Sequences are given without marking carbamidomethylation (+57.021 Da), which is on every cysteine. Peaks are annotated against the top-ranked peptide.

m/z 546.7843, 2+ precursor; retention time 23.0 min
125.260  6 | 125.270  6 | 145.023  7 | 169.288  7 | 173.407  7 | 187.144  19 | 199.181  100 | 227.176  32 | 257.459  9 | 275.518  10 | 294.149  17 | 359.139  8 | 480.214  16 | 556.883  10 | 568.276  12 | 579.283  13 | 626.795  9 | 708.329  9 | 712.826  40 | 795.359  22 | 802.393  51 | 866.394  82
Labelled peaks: a2 199.181, y8 866.394, y8-CH4SO 802.393, b2 227.176, y7 795.359, y2 294.149, y4 480.214, y5 579.283, y6 708.329
Candidate: LIASEVADM[Oxidation]K (prob. 99%)
Mods: oxidation on M9
Chemical formula: C46H81N11O17S
Explained intensity: 70%
From protein: Probable cytosol aminopeptidase (pepA, A0A0D8FY16)
Residues: 381-390
Protein's organism: Ferrimicrobium acidiphilum
Precursor neutral mass: 1091.554 Da

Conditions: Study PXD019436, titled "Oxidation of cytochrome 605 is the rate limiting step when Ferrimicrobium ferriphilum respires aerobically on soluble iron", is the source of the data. The sample was prepared from Ferrimicrobium acidiphilum DSM 19497. Experimental condition: strain: DSM 19497; material: cells. Digested with trypsin. MS2 spectra: HCD, acquired on Orbitrap Fusion.